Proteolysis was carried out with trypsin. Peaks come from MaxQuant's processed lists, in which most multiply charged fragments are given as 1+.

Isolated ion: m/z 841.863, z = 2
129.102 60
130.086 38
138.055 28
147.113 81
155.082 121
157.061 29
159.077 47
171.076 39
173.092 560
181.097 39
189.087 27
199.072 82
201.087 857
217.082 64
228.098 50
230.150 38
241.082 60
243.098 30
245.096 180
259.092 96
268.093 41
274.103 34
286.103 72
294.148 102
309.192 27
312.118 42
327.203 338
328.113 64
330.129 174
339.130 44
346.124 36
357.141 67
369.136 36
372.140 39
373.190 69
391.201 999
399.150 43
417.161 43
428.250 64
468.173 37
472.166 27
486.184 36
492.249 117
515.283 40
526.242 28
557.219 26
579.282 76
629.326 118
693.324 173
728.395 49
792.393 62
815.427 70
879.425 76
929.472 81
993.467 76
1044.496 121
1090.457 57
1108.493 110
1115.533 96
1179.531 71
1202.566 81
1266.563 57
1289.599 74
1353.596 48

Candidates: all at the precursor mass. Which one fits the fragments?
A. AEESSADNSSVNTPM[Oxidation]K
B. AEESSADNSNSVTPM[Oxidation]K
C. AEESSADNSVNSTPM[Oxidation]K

C fits best.

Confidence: 0.99
Annotated peaks:
  129.102 y1-H2O
  130.086 y1-NH3
  147.113 y1
  159.077 int SA
  171.076 int ST-H2O
  173.092 a2
  189.087 int ST
  199.072 int ES-H2O
  201.087 b2
  217.082 int ES
  230.150 y2-CH4SO
  241.082 int EE-H2O
  245.096 int PM[Oxidation]
  259.092 int EE
  274.103 int SAD
  294.148 y2
  312.118 b3-H2O
  327.203 y3-CH4SO
  328.113 int EES-H2O
  330.129 b3
  346.124 int EES
  373.190 y3-H2O
  391.201 y3
  399.150 b4-H2O
  417.161 b4
  428.250 y4-CH4SO
  486.184 b5-H2O
  492.249 y4
  515.283 y5-CH4SO
  557.219 b6-H2O
  579.282 y5
  629.326 y6-CH4SO
  693.324 y6
  728.395 y7-CH4SO
  792.393 y7
  815.427 y8-CH4SO
  879.425 y8
  929.472 y9-CH4SO
  993.467 y9
  1044.496 y10-CH4SO
  1108.493 y10
  1115.533 y11-CH4SO
  1179.531 y11
  1202.566 y12-CH4SO
  1266.563 y12
  1289.599 y13-CH4SO
  1353.596 y13